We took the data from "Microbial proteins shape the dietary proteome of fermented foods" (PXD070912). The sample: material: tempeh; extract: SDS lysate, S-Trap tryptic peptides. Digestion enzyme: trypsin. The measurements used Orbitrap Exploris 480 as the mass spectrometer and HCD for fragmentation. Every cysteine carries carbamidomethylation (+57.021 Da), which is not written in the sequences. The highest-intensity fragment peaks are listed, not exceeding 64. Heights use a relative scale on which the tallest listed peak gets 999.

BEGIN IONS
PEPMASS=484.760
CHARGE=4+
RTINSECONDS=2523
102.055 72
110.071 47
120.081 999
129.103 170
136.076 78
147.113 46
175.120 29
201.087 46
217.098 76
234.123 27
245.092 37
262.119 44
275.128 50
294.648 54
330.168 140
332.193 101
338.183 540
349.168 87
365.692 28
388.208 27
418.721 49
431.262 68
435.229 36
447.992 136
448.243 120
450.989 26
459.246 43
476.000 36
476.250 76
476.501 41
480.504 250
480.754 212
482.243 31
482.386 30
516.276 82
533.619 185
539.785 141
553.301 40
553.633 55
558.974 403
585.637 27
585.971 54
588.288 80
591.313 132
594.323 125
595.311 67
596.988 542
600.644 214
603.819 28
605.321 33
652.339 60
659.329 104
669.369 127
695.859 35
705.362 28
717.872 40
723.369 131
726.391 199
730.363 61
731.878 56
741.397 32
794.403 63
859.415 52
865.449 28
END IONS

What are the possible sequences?
FNKRSPQLENLRDYR (confidence 0.99)

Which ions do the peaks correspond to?
102.055 is immonium E, 120.081 is immonium F, 136.076 is immonium Y, 175.120 is y1, 234.123 is a2, 245.092 is b2-17, 262.119 is b2, 338.183 is y2, 418.721 is y6^2, 435.229 is y10^3, 447.992 is y14^4, 448.243 is y14^4 iso1, 480.504 is parent-17^4, 480.754 is parent-17^4 iso1, 516.276 is y12^3, 533.619 is b13^3, 539.785 is y8^2, 558.974 is y13^3, 596.988 is y14^3, 603.819 is y9^2, 652.339 is y10^2, 695.859 is y11^2, 705.362 is y5-17
Probably mixed in: HHLAEAAEYVGQK (3+, m/z 484.91): 147.113 is y1, 275.128 is b2, 332.193 is y3, 388.208 is b3, 431.262 is y4, 459.246 is b4, 588.288 is b5, 594.323 is y5, 659.329 is b6, 723.369 is y6, 730.363 is b7, 794.403 is y7, 865.449 is y8